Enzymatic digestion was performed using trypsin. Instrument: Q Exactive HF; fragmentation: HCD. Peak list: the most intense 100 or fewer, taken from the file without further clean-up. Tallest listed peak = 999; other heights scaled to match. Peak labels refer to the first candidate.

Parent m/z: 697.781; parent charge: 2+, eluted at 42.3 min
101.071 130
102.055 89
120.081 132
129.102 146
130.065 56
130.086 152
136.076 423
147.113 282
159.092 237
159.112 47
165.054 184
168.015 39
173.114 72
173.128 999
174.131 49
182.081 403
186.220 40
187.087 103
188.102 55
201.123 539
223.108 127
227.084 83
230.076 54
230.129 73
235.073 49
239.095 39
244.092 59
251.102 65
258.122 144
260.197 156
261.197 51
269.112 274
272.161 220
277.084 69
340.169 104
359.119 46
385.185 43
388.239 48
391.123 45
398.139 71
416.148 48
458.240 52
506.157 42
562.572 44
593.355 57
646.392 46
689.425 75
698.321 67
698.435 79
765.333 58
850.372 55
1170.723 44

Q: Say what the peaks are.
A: 182.081: y1, 269.112: y2, 416.148: y3, 201.123: b2, 272.161: b3, 458.240: b4, 850.372: b7, 251.102: y2-H2O, 398.139: y3-H2O, 173.128: a2, 230.076: internal DN, 230.129: internal AW-CO, 235.073: internal M[Oxidation]S, 244.092: internal NE, 258.122: internal AW, 277.084: internal EM[Oxidation], 359.119: internal DNE, 506.157: internal DNEM[Oxidation], 102.055: Imm-E, 136.076: Imm-Y, 159.092: Imm-W, 174.131: a2 isotope

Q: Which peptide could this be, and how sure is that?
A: TVAWYDNEM[Oxidation]SY
Estimated confidence: 99%

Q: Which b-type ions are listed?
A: b2, b3, b4 and b7.

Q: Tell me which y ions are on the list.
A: y1, y2 and y3.

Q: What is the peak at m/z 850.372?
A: The peak at m/z 850.372 comes from b7, that is, the first 7 residues (TVAWYDN), charge 1+.

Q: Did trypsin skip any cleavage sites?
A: No site was missed.